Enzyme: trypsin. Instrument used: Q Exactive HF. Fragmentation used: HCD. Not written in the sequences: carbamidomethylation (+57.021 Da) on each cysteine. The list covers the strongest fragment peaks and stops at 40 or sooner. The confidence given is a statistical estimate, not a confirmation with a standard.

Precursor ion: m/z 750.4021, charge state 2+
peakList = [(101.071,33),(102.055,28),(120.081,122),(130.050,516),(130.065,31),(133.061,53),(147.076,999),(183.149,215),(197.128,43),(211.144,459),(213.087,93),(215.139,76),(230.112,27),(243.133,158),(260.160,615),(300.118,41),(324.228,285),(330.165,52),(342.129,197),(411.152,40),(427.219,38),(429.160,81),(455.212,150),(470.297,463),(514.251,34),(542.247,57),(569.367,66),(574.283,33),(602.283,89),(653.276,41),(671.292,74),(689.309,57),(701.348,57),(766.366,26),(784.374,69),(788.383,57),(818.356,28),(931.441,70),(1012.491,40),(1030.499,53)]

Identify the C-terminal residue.
Glutamine, symbol Q.

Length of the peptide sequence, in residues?
Its length is 13 residues.

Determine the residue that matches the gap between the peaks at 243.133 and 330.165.
Delta = 87.032; match: serine (S) (residue mass 87.032).

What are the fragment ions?
147.076: y1
260.160: y2
470.297: y4
569.367: y5
243.133: b2
330.165: b3
427.219: b4
542.247: b5
671.292: b6
784.374: b7
931.441: b8
1030.499: b9
130.050: y1-NH3
653.276: b6-H2O
766.366: b7-H2O
1012.491: b9-H2O
215.139: a2
514.251: a5
183.149: int(PL-CO)
197.128: int(VP)
211.144: int(PL)
213.087: int(PD)
300.118: int(SPD)
324.228: int(PLL)
342.129: int(PDE)
429.160: int(ESPD)
455.212: int(PDEI)
602.283: int(PDEIF)
701.348: int(PDEIFV)
101.071: Q immonium
102.055: E immonium
120.081: F immonium

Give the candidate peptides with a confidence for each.
LESPDEIFVPLLQ - confident

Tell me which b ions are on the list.
b2, b3, b4, b5, b6, b7, b8 and b9.

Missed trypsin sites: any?
Count: 0.

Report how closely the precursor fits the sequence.
The m/z calculates to 750.4032, so the error is -1.5 ppm.

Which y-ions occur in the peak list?
y1, y2, y4 and y5.